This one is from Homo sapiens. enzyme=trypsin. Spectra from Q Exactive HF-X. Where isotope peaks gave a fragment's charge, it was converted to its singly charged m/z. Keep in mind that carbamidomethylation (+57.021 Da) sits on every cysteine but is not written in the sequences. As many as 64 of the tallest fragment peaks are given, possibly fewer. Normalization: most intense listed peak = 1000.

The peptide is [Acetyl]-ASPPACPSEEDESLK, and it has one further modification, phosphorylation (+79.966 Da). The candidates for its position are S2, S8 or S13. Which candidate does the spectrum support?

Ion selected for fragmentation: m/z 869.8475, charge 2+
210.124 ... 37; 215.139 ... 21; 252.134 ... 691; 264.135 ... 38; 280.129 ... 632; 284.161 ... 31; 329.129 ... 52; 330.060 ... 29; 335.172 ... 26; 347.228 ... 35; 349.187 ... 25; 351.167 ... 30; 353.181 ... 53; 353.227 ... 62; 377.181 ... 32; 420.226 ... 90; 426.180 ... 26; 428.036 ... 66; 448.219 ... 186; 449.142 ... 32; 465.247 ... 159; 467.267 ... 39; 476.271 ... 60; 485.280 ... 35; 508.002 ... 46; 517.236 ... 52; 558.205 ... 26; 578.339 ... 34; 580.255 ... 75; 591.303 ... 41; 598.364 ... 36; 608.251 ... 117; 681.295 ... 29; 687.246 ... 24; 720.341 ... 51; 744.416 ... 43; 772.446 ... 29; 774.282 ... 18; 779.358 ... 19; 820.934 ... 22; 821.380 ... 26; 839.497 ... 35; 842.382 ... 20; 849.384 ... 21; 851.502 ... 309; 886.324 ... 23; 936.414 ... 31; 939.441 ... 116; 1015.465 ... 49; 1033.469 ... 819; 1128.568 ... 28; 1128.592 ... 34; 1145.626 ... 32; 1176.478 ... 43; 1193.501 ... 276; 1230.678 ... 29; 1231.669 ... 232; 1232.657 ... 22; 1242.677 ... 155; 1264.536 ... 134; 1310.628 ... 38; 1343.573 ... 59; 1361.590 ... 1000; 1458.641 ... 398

The fragment evidence, y(9) at 1033.469, y(12) at 1361.590 and y(13) at 1458.641, agrees with S2 but not with S8. What is seen for y(9) at 1033.469, y(12) at 1361.590 and y(13) at 1458.641 fits S2 and does not fit S13. So it is S2: [Acetyl]-AS[Phospho]PPACPSEEDESLK.

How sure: near certain
Interpreted peaks:
ion	m/z
y(3)	347.228
y(4)	476.271
y(5)	591.303
y(6)	720.341
y(7)	849.384
y(8)	936.414
y(9)	1033.469
y(9)^2+	517.236
y(10)	1193.501
y(11)	1264.536
y(12)	1361.590
y(12)^2+	681.295
y(13)	1458.641
y(9)-18	1015.465
y(10)-17	1176.478
y(12)-18	1343.573
b(3)-98	280.129
b(4)-98	377.181
b(5)-98	448.219
b(6)-98	608.251
internal PAC	329.129
internal PPAC	426.180
internal PSEED	558.205
internal PSEEDE	687.246